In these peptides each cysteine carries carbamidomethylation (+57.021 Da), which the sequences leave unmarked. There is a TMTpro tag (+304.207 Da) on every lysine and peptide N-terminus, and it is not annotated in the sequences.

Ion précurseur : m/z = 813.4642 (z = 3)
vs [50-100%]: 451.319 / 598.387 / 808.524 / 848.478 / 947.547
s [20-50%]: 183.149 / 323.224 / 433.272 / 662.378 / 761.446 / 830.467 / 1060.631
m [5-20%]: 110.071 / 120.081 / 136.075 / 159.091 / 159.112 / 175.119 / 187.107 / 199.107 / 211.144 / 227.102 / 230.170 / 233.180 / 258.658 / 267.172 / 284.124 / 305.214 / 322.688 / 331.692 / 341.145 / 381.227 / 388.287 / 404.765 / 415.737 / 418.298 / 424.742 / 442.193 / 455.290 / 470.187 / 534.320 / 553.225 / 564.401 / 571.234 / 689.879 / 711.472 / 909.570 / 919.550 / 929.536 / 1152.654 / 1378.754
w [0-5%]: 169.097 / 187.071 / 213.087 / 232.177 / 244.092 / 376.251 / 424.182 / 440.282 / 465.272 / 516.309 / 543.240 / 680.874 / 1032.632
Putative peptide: QTQVSVLPEGGETPLFK
ID confidence: secure
Modified residues: only the fixed ones
Molecular formula: C98[13C]14H182N22[15N]4O33
Monoisotopic mass: 2437.3714 Da
Matched intensity: 77%
Bond coverage: 13 of 16
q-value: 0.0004
Observed mass: 2437.371 Da
Order taken from the database: P8-E9, G10-E12
Fragment matches:
120.081	imm F
159.112	internal VS-CO
169.097	internal VS-H2O
183.149	internal LP-CO
187.071	internal EG
187.107	internal VS
199.107	internal TP
211.144	internal LP
227.102	internal PE
244.092	internal EGG
284.124	internal PEG
305.214	tag ion
341.145	internal PEGG
404.765	y4(2+)
433.272	b1
451.319	y1
455.290	y5(2+)
470.187	internal PEGGE
516.309	b2-H2O
534.320	b2
571.234	internal PEGGET
598.387	y2
662.378	b3
680.874	y10-H2O(2+)
689.879	y10(2+)
711.472	y3
761.446	b4
808.524	y4
830.467	b5-H2O
848.478	b5
909.570	y5
919.550	a6
929.536	b6-H2O
947.547	b6
1032.632	a7
1060.631	b7
1152.654	y8
1378.754	y10

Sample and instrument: Origin (species): Homo sapiens. Proteins were proteolysed with trypsin. Setup: Orbitrap Exploris 480, HCD.